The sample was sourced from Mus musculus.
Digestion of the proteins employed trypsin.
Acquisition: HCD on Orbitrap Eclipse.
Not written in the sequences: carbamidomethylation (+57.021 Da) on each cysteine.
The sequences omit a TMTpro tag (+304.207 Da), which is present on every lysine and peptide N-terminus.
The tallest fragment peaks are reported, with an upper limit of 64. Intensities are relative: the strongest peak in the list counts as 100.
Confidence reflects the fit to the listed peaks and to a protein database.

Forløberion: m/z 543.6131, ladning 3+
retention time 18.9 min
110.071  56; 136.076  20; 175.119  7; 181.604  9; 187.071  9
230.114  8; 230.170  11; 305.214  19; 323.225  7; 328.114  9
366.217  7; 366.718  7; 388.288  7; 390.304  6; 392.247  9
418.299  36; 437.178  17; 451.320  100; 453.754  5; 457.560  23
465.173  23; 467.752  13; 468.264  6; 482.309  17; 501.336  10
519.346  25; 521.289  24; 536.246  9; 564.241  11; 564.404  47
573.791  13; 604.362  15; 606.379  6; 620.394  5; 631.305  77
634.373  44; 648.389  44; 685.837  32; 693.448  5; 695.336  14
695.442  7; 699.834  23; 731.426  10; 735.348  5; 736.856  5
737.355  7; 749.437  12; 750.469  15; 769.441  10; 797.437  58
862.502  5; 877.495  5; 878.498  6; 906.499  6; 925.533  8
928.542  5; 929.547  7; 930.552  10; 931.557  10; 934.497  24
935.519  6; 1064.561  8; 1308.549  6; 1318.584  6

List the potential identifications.
#1 SELYHPDDHVL | firm

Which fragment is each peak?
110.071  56 imm(H); 136.076  20 imm(Y); 175.119  7 unknown; 181.604  9 unknown; 187.071  9 unknown
230.114  8 unknown; 230.170  11 unknown; 305.214  19 intact tag; 323.225  7 unknown; 328.114  9 int. PDD
366.217  7 unknown; 366.718  7 unknown; 388.288  7 unknown; 390.304  6 unknown; 392.247  9 b1
418.299  36 unknown; 437.178  17 unknown; 451.320  100 unknown; 453.754  5 unknown; 457.560  23 unknown
465.173  23 int. HPDD; 467.752  13 b5^2+; 468.264  6 unknown; 482.309  17 unknown; 501.336  10 unknown
519.346  25 unknown; 521.289  24 b2; 536.246  9 unknown; 564.241  11 int. PDDHV; 564.404  47 unknown
573.791  13 b7^2+; 604.362  15 unknown; 606.379  6 a3; 620.394  5 unknown; 631.305  77 b8^2+
634.373  44 b3; 648.389  44 unknown; 685.837  32 unknown; 693.448  5 unknown; 695.336  14 y6
695.442  7 unknown; 699.834  23 b9^2+; 731.426  10 unknown; 735.348  5 unknown; 736.856  5 unknown
737.355  7 unknown; 749.437  12 unknown; 750.469  15 unknown; 769.441  10 a4; 797.437  58 b4
862.502  5 unknown; 877.495  5 unknown; 878.498  6 unknown; 906.499  6 a5; 925.533  8 unknown
928.542  5 unknown; 929.547  7 unknown; 930.552  10 unknown; 931.557  10 unknown; 934.497  24 b5
935.519  6 unknown; 1064.561  8 unknown; 1308.549  6 unknown; 1318.584  6 unknown

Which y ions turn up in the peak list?
y6.